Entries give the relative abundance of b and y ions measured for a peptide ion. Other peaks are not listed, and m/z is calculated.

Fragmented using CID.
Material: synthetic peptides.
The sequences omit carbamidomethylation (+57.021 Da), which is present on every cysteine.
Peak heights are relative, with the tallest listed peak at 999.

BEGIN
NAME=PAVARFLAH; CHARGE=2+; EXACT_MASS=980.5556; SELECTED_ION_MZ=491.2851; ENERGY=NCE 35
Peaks
156.077; 220 <y1>
169.097; 50 <b2>
227.114; 110 <y2>
244.137; 20 <y4(2+)>
268.166; 40 <b3>
339.203; 20 <b4>
340.198; 20 <y3>
357.706; 10 <y6(2+)>
378.232; 20 <b7(2+)>
407.240; 150 <y7(2+)>
413.750; 50 <b8(2+)>
442.759; 120 <y8(2+)>
642.372; 30 <b6>
643.367; 60 <y5>
714.405; 180 <y6>
755.456; 280 <b7>
813.473; 190 <y7>
826.493; 999 <b8>
884.510; 60 <y8>
END

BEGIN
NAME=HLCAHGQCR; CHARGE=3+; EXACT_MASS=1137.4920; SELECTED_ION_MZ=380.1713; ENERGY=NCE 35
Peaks
175.119; 24 <y1>
232.108; 12 <y3(2+)>
251.150; 183 <b2>
310.142; 536 <b5(2+)>
329.148; 207 <y5(2+)>
335.150; 110 <y2>
338.653; 110 <b6(2+)>
364.666; 183 <y6(2+)>
402.682; 37 <b7(2+)>
411.181; 37 <b3>
444.682; 451 <y7(2+)>
463.208; 98 <y3>
482.218; 183 <b4>
501.224; 999 <y8(2+)>
520.230; 950 <y4>
657.289; 49 <y5>
728.326; 61 <y6>
END

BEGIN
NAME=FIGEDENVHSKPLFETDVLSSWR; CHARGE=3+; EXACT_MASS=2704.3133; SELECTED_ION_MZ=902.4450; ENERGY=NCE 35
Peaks
261.160; 10 <b2>
318.181; 10 <b3>
361.198; 10 <y2>
447.224; 10 <b4>
448.230; 40 <y3>
535.262; 130 <y4>
562.251; 40 <b5>
628.799; 30 <b11(2+)>
648.346; 170 <y5>
677.325; 40 <b12(2+)>
691.293; 20 <b6>
725.372; 90 <y12(2+)>
733.867; 40 <b13(2+)>
747.415; 160 <y6>
789.420; 140 <y13(2+)>
805.336; 20 <b7>
807.402; 70 <b14(2+)>
832.936; 190 <y14(2+)>
862.442; 150 <y7>
871.923; 100 <b15(2+)>
922.447; 30 <b16(2+)>
950.999; 50 <y16(2+)>
963.489; 180 <y8>
979.960; 130 <b17(2+)>
1008.021; 80 <y17(2+)>
1029.494; 120 <b18(2+)>
1041.464; 90 <b9>
1072.542; 130 <y18(2+)>
1086.036; 50 <b19(2+)>
1092.532; 150 <y9>
1128.496; 40 <b10>
1129.552; 150 <b20(2+)>
1173.068; 10 <b21(2+)>
1194.577; 50 <y20(2+)>
1223.088; 999 <y21(2+)>
1239.600; 150 <y10>
1256.591; 90 <b11>
1266.108; 10 <b22(2+)>
1279.630; 20 <y22(2+)>
1352.684; 30 <y11>
1353.643; 30 <b12>
1449.737; 140 <y12>
1577.832; 10 <y13>
END

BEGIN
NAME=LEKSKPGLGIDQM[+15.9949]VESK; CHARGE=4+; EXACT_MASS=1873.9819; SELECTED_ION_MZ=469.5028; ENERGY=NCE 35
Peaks
231.632; 67 <y4(2+)>
234.145; 183 <y2>
243.134; 33 <b2>
305.149; 133 <y5(2+)>
363.187; 466 <y3>
369.179; 266 <y6(2+)>
370.719; 33 <b7(2+)>
380.220; 50 <b11(3+)>
422.907; 433 <b12(3+)>
426.692; 33 <y7(2+)>
427.261; 33 <b8(2+)>
455.771; 33 <b9(2+)>
458.261; 17 <b4>
462.256; 849 <y4>
504.941; 266 <b14(3+)>
512.313; 83 <b10(2+)>
544.959; 33 <y15(3+)>
547.955; 117 <b15(3+)>
569.827; 616 <b11(2+)>
576.966; 117 <b16(3+)>
586.356; 50 <b5>
596.798; 17 <y11(2+)>
609.291; 266 <y5>
633.856; 999 <b12(2+)>
707.374; 516 <b13(2+)>
709.371; 50 <y13(2+)>
756.908; 33 <b14(2+)>
END

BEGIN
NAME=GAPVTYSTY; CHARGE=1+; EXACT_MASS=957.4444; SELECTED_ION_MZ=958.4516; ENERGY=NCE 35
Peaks
283.129; 10 <y2>
325.187; 42 <b4>
426.235; 260 <b5>
533.224; 146 <y4>
589.298; 999 <b6>
634.272; 21 <y5>
676.330; 281 <b7>
733.340; 10 <y6>
777.378; 375 <b8>
END